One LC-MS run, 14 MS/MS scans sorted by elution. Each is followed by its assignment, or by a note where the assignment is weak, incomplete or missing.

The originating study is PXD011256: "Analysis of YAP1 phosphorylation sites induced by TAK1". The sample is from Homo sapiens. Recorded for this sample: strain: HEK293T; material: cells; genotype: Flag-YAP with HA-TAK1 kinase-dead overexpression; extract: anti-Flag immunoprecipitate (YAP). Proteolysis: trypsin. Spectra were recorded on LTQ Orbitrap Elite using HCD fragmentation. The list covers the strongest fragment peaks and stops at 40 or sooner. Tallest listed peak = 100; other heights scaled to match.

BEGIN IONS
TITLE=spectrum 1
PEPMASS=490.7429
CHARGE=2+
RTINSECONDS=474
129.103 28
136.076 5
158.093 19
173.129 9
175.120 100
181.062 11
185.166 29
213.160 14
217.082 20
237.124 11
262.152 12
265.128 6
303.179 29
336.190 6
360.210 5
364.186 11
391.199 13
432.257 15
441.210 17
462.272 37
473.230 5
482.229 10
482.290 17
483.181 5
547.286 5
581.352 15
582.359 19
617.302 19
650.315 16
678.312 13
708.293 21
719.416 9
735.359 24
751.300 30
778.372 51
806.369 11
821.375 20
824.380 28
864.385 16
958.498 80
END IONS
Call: VLENAEGAR with a sodium ion in place of a proton (+21.982 Da); the site is not settled
Conf.: very likely
Annotation: 175.120 [y1]; 778.372 [a8]; 751.300 [y7-NH3]; 303.179 [y3]; 185.166 [a2]; 617.302 [y6]; 158.093 [y1-NH3]; 441.210 [y8++]; 864.385 [y8-NH3]; 650.315 [a6]; 213.160 [b2]; 678.312 [b6]; 806.369 [b8]; 364.186 [b3]; 482.229 [prec-NH3++]; 336.190 [a3]

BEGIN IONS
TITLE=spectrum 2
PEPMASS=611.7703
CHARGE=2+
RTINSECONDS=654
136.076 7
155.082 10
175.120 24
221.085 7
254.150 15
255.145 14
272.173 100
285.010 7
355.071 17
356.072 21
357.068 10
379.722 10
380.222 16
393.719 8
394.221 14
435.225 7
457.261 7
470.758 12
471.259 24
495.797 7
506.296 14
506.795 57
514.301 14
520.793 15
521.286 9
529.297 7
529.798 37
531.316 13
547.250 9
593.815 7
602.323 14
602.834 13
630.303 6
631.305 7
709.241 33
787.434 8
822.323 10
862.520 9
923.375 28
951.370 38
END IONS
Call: no reliable match

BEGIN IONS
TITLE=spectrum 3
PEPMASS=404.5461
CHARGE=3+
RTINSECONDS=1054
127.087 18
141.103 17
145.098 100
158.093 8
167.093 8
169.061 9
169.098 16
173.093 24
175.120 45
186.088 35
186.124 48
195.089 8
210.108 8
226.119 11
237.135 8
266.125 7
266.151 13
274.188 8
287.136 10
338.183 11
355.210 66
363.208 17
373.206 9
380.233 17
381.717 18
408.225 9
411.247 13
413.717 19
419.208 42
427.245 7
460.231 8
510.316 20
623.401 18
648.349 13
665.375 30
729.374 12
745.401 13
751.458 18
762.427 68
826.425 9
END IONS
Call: TANVPQT[Dehydrated]VPM[Oxidation]R
Conf.: likely
Annotation: 145.098 [a2]; 762.427 [y7-CH4SO]; 355.210 [y3-CH4SO]; 175.120 [y1]; 419.208 [y3]; 665.375 [y6-CH4SO]; 173.093 [b2]; 413.717 [y7++]; 381.717 [y7-CH4SO++]; 729.374 [y6]; 287.136 [b3]; 826.425 [y7]; 408.225 [internal-VPQT[Dehydrated]]; 158.093 [y1-NH3]; 210.108 [y3++]

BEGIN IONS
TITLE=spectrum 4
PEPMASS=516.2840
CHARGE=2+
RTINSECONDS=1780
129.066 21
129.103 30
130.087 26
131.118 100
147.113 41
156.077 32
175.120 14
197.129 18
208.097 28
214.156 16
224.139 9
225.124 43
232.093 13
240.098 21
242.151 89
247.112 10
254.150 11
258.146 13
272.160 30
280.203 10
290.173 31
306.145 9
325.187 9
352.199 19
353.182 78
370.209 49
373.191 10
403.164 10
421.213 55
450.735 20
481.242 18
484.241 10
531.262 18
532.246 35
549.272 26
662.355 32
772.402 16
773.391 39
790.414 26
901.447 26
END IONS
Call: LQQLQME[Methyl]K
Conf.: very likely
Annotation: 242.151 [b2]; 353.182 [b3-NH3]; 421.213 [y3]; 370.209 [b3]; 225.124 [b2-NH3]; 147.113 [y1]; 773.391 [y6-NH3]; 532.246 [y4-NH3]; 662.355 [y5]; 290.173 [y2]; 129.103 [y1-H2O]; 272.160 [y2-H2O]; 549.272 [y4]; 901.447 [y7-NH3]; 130.087 [y1-NH3]; 790.414 [y6]; 450.735 [y7-H2O++]; 352.199 [b3-H2O]; 531.262 [y4-H2O]; 772.402 [y6-H2O]; 214.156 [a2]; 403.164 [internal-QME[Methyl]]; 373.191 [internal-LQM]; 224.139 [b2-H2O]

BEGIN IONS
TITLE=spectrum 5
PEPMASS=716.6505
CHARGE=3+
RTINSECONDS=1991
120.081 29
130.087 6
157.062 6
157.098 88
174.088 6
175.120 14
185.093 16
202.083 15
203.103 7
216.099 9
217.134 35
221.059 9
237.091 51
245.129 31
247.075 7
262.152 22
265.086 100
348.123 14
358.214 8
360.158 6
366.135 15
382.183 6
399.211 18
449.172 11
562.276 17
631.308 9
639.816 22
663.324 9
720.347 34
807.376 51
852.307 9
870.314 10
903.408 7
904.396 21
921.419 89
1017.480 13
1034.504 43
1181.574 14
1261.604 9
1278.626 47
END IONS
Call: TM[Dioxidation]TTNSSDPFLNSGTYHSR
Conf.: very likely
Annotation: 265.086 [b2]; 921.419 [y8]; 237.091 [a2]; 807.376 [y7]; 1278.626 [y11]; 1034.504 [y9]; 217.134 [internal-PF-CO]; 720.347 [y6]; 245.129 [internal-PF]; 120.081 [imm. F]; 639.816 [y11++]; 262.152 [y2]; 904.396 [y8-NH3]; 399.211 [y3]; 562.276 [y4]; 185.093 [internal-TT-H2O]; 366.135 [b3]; 202.083 [internal-NS]; 348.123 [b3-H2O]; 175.120 [y1]; 1181.574 [y10]; 1017.480 [y9-NH3]; 449.172 [b4-H2O]; 870.314 [b8]; 631.308 [y11-NH3++]; 216.099 [internal-TN]; 663.324 [y5]; 1261.604 [y11-NH3]; 852.307 [b8-H2O]; 358.214 [internal-PFL]; 903.408 [y8-H2O]; 247.075 [b2-H2O]; 203.103 [internal-TT]; 360.158 [internal-DPF]; 174.088 [internal-NS-CO]; 382.183 [y3-NH3]

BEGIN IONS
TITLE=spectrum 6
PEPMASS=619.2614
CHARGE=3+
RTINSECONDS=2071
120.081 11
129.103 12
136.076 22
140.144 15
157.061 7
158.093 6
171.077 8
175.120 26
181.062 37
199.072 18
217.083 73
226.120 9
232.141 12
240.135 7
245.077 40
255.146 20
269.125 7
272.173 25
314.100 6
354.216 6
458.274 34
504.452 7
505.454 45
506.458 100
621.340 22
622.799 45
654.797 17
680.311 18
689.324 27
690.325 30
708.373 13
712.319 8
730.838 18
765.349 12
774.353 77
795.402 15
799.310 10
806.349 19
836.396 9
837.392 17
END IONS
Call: DESTDSGLSM[Oxidation]SSYSVPR with a sodium ion in place of a proton (+21.982 Da); the site is not settled
Conf.: very likely
Annotation: 774.353 [y15-CH4SO++]; 217.083 [a2]; 245.077 [b2]; 458.274 [y4]; 175.120 [y1]; 272.173 [y2]; 136.076 [imm. Y]; 621.340 [y5]; 255.146 [y2-NH3]; 806.349 [y15++]; 680.311 [y13-CH4SO++]; 795.402 [y7]; 708.373 [y6]; 712.319 [y13++]; 158.093 [y1-NH3]; 314.100 [b3-H2O]; 354.216 [y3-NH3]

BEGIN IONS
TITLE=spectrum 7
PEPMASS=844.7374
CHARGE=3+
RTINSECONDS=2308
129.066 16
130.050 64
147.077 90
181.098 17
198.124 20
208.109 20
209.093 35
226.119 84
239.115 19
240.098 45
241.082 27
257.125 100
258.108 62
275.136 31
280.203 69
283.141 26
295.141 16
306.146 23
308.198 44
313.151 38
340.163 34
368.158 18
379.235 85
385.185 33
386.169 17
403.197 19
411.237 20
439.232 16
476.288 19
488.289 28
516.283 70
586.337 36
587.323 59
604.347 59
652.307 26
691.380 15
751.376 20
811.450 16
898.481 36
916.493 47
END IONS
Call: QPPPLAPQSPQGGVMGGSNSNQQQQ
Conf.: very likely
Annotation: 257.125 [y2-H2O]; 147.077 [y1]; 379.235 [internal-PPLA]; 226.119 [b2]; 516.283 [b5-NH3]; 130.050 [y1-NH3]; 258.108 [y2-NH3]; 604.347 [b6]; 587.323 [b6-NH3]; 916.493 [b9]; 308.198 [internal-PPL]; 313.151 [internal-PQS]; 898.481 [b9-H2O]; 586.337 [b6-H2O]; 209.093 [b2-NH3]; 340.163 [internal-PQGG]; 385.185 [y3-H2O]; 275.136 [y2]; 283.141 [internal-PQG]; 306.146 [b3-NH3]; 208.109 [b2-H2O]; 198.124 [a2]; 403.197 [y3]; 476.288 [internal-PPPLA]; 386.169 [y3-NH3]; 439.232 [internal-PQGGV]; 811.450 [b8-H2O]; 129.066 [y1-H2O]; 295.141 [internal-PQS-H2O]

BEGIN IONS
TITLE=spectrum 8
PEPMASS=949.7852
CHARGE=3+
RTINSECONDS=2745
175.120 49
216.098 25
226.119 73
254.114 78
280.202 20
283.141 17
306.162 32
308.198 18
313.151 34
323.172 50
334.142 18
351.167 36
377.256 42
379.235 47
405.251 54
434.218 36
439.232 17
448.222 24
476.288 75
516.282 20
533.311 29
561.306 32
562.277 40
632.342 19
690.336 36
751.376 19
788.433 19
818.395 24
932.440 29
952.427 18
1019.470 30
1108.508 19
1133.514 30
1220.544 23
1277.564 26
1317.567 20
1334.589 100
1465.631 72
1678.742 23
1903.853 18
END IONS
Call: [Formyl]-QPPPLAPQSPQGGVMGGSNSNQQQQMR
Conf.: very likely
Annotation: 1334.589 [y12]; 254.114 [b2]; 476.288 [internal-PPPLA]; 226.119 [a2]; 1465.631 [y13]; 405.251 [internal-PPPL]; 323.172 [a3]; 175.120 [y1]; 379.235 [internal-PPLA]; 562.277 [y4]; 434.218 [y3]; 351.167 [b3]; 690.336 [y5]; 313.151 [internal-PQS]; 306.162 [y2]; 561.306 [b5]; 1019.470 [y8]; 1133.514 [y9]; 533.311 [a5]; 932.440 [y7]; 1277.564 [y11]; 216.098 [internal-QS]; 818.395 [y6]; 448.222 [b4]; 1678.742 [y16]; 1220.544 [y10]; 1317.567 [y12-NH3]; 632.342 [b6]; 1108.508 [y21++]; 334.142 [b3-NH3]; 308.198 [internal-PPL]; 952.427 [y18++]; 1903.853 [y18]; 439.232 [internal-PQGGV]; 283.141 [internal-PQG]

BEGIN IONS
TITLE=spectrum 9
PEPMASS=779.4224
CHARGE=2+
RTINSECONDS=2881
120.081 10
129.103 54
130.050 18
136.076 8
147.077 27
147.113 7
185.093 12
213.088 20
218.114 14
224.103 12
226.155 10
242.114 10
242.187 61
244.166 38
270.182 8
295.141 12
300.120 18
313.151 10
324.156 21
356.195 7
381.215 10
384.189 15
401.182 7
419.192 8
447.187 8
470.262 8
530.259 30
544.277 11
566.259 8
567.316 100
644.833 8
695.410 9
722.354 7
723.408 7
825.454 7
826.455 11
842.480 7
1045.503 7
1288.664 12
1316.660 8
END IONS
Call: no confident match

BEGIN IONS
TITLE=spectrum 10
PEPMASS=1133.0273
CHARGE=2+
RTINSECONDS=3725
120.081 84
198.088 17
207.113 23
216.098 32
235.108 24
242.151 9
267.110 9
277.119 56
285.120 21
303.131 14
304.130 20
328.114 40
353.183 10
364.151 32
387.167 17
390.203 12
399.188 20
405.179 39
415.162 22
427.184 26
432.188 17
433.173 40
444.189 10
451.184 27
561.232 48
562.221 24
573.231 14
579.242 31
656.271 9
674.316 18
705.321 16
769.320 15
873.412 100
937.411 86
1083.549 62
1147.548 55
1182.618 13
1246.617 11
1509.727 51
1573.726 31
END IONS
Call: QSSFEIPDDVPLPAGW[Dioxidation]EM[Oxidation]AK
Conf.: long shot
Annotation: 873.412 [y8-CH4SO]; 937.411 [y8]; 120.081 [imm. F]; 1083.549 [y10-CH4SO]; 277.119 [internal-FE]; 1147.548 [y10]; 1509.727 [y14-CH4SO]; 561.232 [b5-H2O]; 328.114 [internal-PDD]; 433.173 [b4-NH3]; 364.151 [internal-SFE]; 216.098 [b2]; 579.242 [b5]; 1573.726 [y14]; 451.184 [internal-SSFE]; 427.184 [internal-PDDV]; 562.221 [b5-NH3]; 235.108 [internal-SF]; 207.113 [internal-SF-CO]; 285.120 [b3-H2O]; 674.316 [b6-H2O]; 198.088 [b2-H2O]; 432.188 [b4-H2O]; 705.321 [y6-CH4SO]; 769.320 [y6]; 573.231 [internal-PAGW[Dioxidation]E]; 303.131 [b3]; 1182.618 [y11-CH4SO]; 390.203 [internal-FEI]; 1246.617 [y11]; 444.189 [internal-PAGW[Dioxidation]]

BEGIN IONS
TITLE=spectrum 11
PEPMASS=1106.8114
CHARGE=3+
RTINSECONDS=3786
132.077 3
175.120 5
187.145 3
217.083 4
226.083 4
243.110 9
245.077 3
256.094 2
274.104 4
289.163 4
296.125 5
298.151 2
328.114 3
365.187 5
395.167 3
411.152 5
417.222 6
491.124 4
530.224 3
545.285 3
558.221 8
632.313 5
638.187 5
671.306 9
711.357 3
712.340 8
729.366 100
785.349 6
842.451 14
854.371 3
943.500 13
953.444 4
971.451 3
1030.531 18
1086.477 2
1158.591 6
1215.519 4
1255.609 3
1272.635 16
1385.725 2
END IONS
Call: T[Phospho]PDDFLNSVDEMDTGDTINQSTLPSQQNR
Conf.: very likely
Annotation: 729.366 [y6]; 1030.531 [y9]; 1272.635 [y11]; 842.451 [y7]; 943.500 [y8]; 671.306 [b6-H3PO4]; 243.110 [internal-NQ]; 712.340 [y6-NH3]; 558.221 [b5-H3PO4]; 785.349 [b7-H3PO4]; 417.222 [y3]; 1158.591 [y10]; 411.152 [b4-H3PO4]; 175.120 [y1]; 296.125 [b3-H3PO4]; 632.313 [y5]; 638.187 [b5-H2O]; 365.187 [y6++]; 289.163 [y2]; 274.104 [internal-DTG]; 217.083 [internal-DT]; 491.124 [b4-H2O]; 1215.519 [b11-H3PO4]; 1255.609 [y11-NH3]; 545.285 [y4]; 245.077 [internal-DE]; 971.451 [b9-H3PO4]; 328.114 [internal-PDD]; 711.357 [y6-H2O]; 1086.477 [b10-H3PO4]; 256.094 [internal-DTG-H2O]; 1385.725 [y12]

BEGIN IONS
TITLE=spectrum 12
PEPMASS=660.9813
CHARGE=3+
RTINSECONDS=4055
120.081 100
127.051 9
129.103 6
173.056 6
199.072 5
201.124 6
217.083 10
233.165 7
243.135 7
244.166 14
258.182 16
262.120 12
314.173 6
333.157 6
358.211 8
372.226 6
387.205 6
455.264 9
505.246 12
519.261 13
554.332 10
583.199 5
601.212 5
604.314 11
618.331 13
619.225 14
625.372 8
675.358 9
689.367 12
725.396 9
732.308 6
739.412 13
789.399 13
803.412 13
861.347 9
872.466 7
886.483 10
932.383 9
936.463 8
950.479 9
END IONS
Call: GDSE[Methyl]TDLEALFNAVM[Oxidation]NPK
Conf.: toss-up
Close rivals: GDSETD[Methyl]LEALFNAVM[Oxidation]NPK [toss-up]
The site of the modification is ambiguous.
Annotation for the leading candidate: 120.081 [imm. F]; 619.225 [b6]; 244.166 [y2]; 789.399 [y7]; 262.120 [internal-FN]; 505.246 [y4]; 604.314 [y5]; 217.083 [internal-TD]; 932.383 [b9]; 861.347 [b8]; 675.358 [y6]; 725.396 [y7-CH4SO]; 358.211 [y3]; 936.463 [y8]; 243.135 [internal-LE]; 872.466 [y8-CH4SO]; 314.173 [internal-LEA]; 129.103 [y1-H2O]; 173.056 [b2]; 333.157 [internal-FNA]; 732.308 [b7]; 199.072 [internal-TD-H2O]; 601.212 [b6-H2O]

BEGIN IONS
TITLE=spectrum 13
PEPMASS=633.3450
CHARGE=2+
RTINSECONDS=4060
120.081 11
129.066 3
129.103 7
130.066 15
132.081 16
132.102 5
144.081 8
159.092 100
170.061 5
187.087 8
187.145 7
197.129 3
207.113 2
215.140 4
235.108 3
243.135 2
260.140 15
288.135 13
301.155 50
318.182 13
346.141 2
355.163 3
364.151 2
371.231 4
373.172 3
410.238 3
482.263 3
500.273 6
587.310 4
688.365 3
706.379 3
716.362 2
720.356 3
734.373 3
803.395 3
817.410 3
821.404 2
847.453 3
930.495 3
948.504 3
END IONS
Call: unidentified

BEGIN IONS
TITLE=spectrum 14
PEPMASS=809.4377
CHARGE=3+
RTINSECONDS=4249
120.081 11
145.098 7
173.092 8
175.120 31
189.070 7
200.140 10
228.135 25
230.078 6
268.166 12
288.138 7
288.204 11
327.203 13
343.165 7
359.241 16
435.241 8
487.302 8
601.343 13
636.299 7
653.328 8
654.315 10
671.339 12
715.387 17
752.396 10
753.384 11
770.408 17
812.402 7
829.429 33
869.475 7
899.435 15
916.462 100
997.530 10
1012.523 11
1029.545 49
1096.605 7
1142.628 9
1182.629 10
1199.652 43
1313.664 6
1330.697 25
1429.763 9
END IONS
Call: ATLNDGVVVQVMGLLSNNNQALR
Conf.: near certain
Annotation: 916.462 [y8]; 1029.545 [y9]; 1199.652 [y11]; 829.429 [y7]; 175.120 [y1]; 228.135 [internal-LN]; 1330.697 [y12]; 715.387 [y6]; 770.408 [b8]; 359.241 [y3]; 899.435 [y8-NH3]; 327.203 [internal-VVQ]; 601.343 [y5]; 268.166 [b3-H2O]; 671.339 [b7]; 288.204 [y2]; 753.384 [b8-NH3]; 1012.523 [y9-NH3]; 997.530 [b10]; 1182.629 [y11-NH3]; 752.396 [b8-H2O]; 200.140 [internal-LN-CO]; 654.315 [b7-NH3]; 1429.763 [y13]; 1142.628 [y10]; 173.092 [b2]; 487.302 [y4]; 653.328 [b7-H2O]; 343.165 [internal-LND]; 869.475 [b9]; 145.098 [a2]; 812.402 [y7-NH3]; 1096.605 [b11]; 288.138 [internal-VMG]; 189.070 [internal-MG]; 1313.664 [y12-NH3]; 230.078 [internal-ND]